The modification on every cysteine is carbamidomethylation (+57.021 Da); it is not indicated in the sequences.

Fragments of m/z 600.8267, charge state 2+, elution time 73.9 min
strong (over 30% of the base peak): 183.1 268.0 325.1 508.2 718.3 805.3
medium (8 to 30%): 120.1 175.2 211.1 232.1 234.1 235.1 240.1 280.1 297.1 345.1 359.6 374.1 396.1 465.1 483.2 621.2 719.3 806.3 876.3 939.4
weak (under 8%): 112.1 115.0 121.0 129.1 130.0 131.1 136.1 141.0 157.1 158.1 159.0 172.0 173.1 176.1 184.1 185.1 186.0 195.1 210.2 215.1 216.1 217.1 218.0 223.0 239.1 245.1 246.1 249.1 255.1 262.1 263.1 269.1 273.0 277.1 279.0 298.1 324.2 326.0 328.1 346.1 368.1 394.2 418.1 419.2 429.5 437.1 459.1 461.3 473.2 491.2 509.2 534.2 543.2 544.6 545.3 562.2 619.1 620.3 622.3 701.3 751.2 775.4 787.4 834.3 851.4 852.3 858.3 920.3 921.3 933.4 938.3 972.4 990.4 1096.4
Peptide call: [Gln->pyro-Glu]-QVGGASPIYLGR (confidence 0.99)
Chemical formula: C54H85N15O16 | Explained intensity: 63% | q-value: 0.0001 | Precursor neutral mass: 1199.639 Da | Order not shown by the fragments: Q1-V2
Matched peaks: 718.3 [y6], 325.1 [b4], 508.2 [y4], 805.3 [y7], 268.0 [b3], 183.1 [a2], 211.1 [b2], 621.2 [y5], 175.2 [y1], 232.1 [y2], 345.1 [y3], 297.1 [a4], 719.3 [y6 13C], 240.1 [a3], 465.1 [b6-18], 806.3 [y7 13C], 359.6 [y6^2], 483.2 [b6], 876.3 [y8], 396.1 [b5], 491.2 [y4-17], 215.1 [y2-17], 368.1 [a5], 509.2 [y4 13C], 972.4 [y10-18], 701.3 [y6-17], 136.1 [immonium Y], 562.2 [b7-18], 990.4 [y10], 787.4 [y7-18], 622.3 [y5 13C], 858.3 [y8-18], 933.4 [y9]

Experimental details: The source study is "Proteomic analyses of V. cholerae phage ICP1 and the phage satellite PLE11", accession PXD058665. Species in the dataset: Vibrio cholerae O1 biovar El Tor str. N16961 and Vibrio phage ICP1_2006_E. Sample details: strain: ICP1_2006_Dha_E deltaCRISPR deltacas2-3; material: purified ICP1 virions; genotype: PLE-negative host; treatment: infection with ICP1_2006_Dha_E deltaCRISPR deltacas2-3 at MOI 2.5. Proteolysis was carried out with trypsin. Acquisition details: instrument Orbitrap Fusion Lumos, fragmentation HCD. Fragment m/z values are accurate only to about 0.5.